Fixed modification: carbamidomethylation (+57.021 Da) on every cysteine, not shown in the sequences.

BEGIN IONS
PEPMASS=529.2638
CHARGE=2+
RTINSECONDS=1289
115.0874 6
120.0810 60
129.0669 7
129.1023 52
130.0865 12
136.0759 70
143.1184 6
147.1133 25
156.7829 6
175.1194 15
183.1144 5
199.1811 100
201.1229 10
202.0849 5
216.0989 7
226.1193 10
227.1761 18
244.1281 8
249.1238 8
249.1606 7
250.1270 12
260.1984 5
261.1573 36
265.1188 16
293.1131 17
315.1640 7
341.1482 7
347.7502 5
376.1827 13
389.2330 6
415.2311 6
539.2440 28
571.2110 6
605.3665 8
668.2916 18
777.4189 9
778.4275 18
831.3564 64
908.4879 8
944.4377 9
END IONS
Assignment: LIYEYDNK [99%]
Modifications: none
Chemical formula: C49H72N10O16
Mass error: +0.3 ppm
Intensity explained: 66%
Backbone bonds with an ion: 7 of 7
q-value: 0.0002
Measured neutral mass: 1056.513 Da
Order not fixed by the main ion series: none
Annotation: 147.1133: y(1), 261.1573: y(2), 376.1827: y(3), 539.2440: y(4), 668.2916: y(5), 831.3564: y(6), 944.4377: y(7), 227.1761: b(2), 129.1023: y(1)-H2O, 130.0865: y(1)-NH3, 244.1281: y(2)-NH3, 199.1811: a(2), 265.1188: int(YE-CO), 293.1131: int(YE), 136.0759: Y immonium

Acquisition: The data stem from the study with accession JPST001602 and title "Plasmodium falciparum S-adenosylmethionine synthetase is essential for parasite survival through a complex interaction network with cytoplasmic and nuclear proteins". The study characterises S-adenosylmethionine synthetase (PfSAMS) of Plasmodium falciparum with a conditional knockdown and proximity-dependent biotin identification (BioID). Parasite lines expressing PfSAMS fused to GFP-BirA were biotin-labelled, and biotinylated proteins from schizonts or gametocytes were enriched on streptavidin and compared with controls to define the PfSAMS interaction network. Conditions of this sample: organism: Plasmodium falciparum; strain: NF54; extract: streptavidin pull-down of biotinylated proteins; method: nanoLC-MS/MS Orbitrap Exploris 480 DDA positive mode. The proteins had been digested by trypsin. Peptide fragmentation: HCD.